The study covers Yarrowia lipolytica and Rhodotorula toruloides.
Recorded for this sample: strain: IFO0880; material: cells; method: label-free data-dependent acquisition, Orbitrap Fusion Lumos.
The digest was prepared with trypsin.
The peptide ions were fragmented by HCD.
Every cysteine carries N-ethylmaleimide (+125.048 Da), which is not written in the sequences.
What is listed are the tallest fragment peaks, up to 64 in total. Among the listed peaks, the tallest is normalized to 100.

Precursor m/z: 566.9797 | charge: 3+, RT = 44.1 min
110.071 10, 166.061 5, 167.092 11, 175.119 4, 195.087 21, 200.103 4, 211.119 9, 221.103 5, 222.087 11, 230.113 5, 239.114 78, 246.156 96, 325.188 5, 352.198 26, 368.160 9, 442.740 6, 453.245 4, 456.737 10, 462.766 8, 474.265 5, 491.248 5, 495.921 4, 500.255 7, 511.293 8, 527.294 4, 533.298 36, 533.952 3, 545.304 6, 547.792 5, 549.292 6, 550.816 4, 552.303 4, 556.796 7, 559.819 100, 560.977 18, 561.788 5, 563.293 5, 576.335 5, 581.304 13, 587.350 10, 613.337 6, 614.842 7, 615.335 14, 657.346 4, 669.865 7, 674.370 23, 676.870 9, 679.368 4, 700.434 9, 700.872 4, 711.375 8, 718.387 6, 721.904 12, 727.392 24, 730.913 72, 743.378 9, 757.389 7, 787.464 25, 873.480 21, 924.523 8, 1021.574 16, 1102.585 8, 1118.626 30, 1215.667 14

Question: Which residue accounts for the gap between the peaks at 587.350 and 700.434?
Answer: Observed difference: 113.084. Matching residue: leucine or isoleucine (L/I). Residue mass: 113.084.

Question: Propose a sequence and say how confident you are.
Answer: {"THLTQPPHSIILDAR": "very high, 99%"}

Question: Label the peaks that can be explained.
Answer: 175.119 y1, 246.156 y2, 474.265 y4, 587.350 y5, 700.434 y6, 787.464 y7, 924.523 y8, 462.766 y8^2+, 1021.574 y9, 511.293 y9^2+, 1118.626 y10, 559.819 y10^2+, 674.370 y12^2+, 730.913 y13^2+, 533.298 y14^3+, 239.114 b2, 352.198 b3, 453.245 b4, 581.304 b5, 456.737 b8^2+, 500.255 b9^2+, 556.796 b10^2+, 613.337 b11^2+, 727.392 b13^2+, 550.816 y10-H2O^2+, 614.842 y11-H2O^2+, 615.335 y11-NH3^2+, 721.904 y13-H2O^2+, 221.103 b2-H2O, 563.293 b5-H2O, 491.248 b9-H2O^2+, 547.792 b10-H2O^2+, 718.387 b13-H2O^2+, 211.119 a2, 560.977 precursor-H2O^3+, 230.113 internal TQ, 110.071 imm H